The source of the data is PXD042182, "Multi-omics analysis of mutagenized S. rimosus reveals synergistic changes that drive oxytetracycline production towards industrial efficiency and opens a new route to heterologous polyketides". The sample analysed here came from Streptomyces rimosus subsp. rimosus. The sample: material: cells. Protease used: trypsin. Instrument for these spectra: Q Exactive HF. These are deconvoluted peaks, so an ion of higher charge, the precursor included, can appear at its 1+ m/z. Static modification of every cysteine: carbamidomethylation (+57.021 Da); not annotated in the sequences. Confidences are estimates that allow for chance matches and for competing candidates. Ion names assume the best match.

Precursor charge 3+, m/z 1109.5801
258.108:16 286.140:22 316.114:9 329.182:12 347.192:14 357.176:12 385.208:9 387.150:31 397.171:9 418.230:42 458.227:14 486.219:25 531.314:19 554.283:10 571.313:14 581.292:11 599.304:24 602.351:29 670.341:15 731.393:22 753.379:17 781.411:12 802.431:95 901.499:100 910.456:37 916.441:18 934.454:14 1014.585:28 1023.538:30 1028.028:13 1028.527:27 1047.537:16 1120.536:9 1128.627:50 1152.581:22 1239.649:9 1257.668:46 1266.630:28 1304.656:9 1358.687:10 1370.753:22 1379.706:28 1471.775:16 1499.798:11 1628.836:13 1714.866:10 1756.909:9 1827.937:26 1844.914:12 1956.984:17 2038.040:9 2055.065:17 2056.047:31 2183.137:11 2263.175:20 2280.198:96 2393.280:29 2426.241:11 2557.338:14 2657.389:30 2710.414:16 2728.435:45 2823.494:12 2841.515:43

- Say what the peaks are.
  b3+: 258.108
internal GEV: 286.140
internal EGE: 316.114
y3-H2O+: 329.182
y3+: 347.192
internal LEN: 357.176
internal AEAI: 385.208
b4+: 387.150
y4+: 418.230
a5+: 458.227
b5+: 486.219
y5+: 531.314
a6+: 571.313
b6-H2O+: 581.292
b6+: 599.304
y6+: 602.351
b7+: 670.341
y7+: 731.393
b8-H2O+: 753.379
y8+: 802.431
y9+: 901.499
b9-H2O+: 916.441
b9+: 934.454
y10+: 1014.585
y19++: 1028.028
y19++ M+1: 1028.527
b10+: 1047.537
y11+: 1128.627
y12-H2O+: 1239.649
y12+: 1257.668
y13+: 1370.753
y14+: 1499.798
y15+: 1628.836
b17+: 1827.937
y17+: 1844.914
b18+: 1956.984
y19-NH3+: 2038.040
y19+: 2055.065
y20+: 2183.137
y21-NH3+: 2263.175
y21+: 2280.198
y22+: 2393.280
b22+: 2426.241
y24+: 2657.389
y25-H2O+: 2710.414
y25+: 2728.435
y26-H2O+: 2823.494
y26+: 2841.515

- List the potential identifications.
  AEGEVLATYLPKPLTDEELENLVAEAIAEAK (prob. 99%)